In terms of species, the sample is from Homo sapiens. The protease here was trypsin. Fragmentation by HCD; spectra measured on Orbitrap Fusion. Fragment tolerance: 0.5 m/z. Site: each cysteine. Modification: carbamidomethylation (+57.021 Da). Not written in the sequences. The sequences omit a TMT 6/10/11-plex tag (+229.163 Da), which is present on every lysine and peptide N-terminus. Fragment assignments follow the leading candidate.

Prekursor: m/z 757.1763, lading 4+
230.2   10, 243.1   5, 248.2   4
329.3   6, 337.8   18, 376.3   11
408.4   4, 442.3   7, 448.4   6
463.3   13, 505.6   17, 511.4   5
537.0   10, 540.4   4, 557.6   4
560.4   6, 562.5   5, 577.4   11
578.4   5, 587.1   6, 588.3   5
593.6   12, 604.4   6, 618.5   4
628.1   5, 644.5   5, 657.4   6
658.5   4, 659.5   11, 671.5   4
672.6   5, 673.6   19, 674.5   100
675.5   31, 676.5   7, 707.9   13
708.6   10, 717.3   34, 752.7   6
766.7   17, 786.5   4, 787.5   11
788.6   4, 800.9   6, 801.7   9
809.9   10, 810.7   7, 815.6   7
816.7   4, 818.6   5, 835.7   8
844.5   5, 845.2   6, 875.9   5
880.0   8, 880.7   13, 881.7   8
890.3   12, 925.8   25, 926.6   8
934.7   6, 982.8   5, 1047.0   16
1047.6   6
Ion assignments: 376.3 [y1], 463.3 [y2], 577.4 [y3], 674.5 [y4], 337.8 [y4²⁺], 787.5 [y5], 934.7 [y6], 815.6 [b3], 408.4 [b3²⁺], 537.0 [b6²⁺], 593.6 [b7²⁺], 673.6 [b8²⁺], 717.3 [b9²⁺], 766.7 [b10²⁺], 809.9 [b11²⁺], 890.3 [b12²⁺], 925.8 [b13²⁺], 1047.0 [b15²⁺], 560.4 [y3-NH3], 657.4 [y4-NH3], 672.6 [a2], 578.4 [y3 isotope], 675.5 [y4 isotope], 816.7 [b3 isotope]
Hits:
  KLDSLGLCSVSCALEFIPNSK	fairly confident
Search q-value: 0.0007; Source protein: Translational activator of cytochrome c oxidase 1 (TACO1, Q9BSH4); Position in protein: 245-265; Species: Homo sapiens